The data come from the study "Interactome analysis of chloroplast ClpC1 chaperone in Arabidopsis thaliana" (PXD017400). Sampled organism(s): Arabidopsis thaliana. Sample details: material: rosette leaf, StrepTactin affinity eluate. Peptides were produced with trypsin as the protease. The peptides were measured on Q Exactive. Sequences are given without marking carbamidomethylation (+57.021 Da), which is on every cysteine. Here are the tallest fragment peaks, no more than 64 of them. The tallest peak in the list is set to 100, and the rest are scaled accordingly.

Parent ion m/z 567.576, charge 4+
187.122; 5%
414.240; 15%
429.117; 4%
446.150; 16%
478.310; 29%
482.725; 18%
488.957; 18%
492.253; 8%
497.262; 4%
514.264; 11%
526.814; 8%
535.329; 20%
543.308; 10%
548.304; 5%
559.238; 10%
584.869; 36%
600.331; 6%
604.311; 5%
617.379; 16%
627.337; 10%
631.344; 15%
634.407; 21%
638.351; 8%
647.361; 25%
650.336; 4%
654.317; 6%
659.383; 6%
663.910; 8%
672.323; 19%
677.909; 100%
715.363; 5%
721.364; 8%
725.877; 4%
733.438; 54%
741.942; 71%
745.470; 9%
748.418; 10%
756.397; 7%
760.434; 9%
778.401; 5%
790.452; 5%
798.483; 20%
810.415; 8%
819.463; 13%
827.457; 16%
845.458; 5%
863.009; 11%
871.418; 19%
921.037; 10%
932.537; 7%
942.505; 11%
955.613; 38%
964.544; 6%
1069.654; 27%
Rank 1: IINSDEIQSVVNPIKKDAKR
Reliability: 99%
Mods: none
Elemental formula: C98H171N29O32
Intensity explained: 59%
Cleavages seen: 10 of 19
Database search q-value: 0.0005
Identified fragments: y12^2+ at 677.909, y13^2+ at 741.942, y13-NH3^2+ at 733.438, y8 at 955.613, y10^2+ at 584.869, y8^2+ at 478.310, y9 at 1069.654, y11^2+ at 634.407, y9^2+ at 535.329, y14^2+ at 798.483, b6 at 672.323, y5 at 617.379, internal QSVV at 414.240, y15^2+ at 863.009, y6 at 745.470, y9-NH3^2+ at 526.814, b6-H2O at 654.317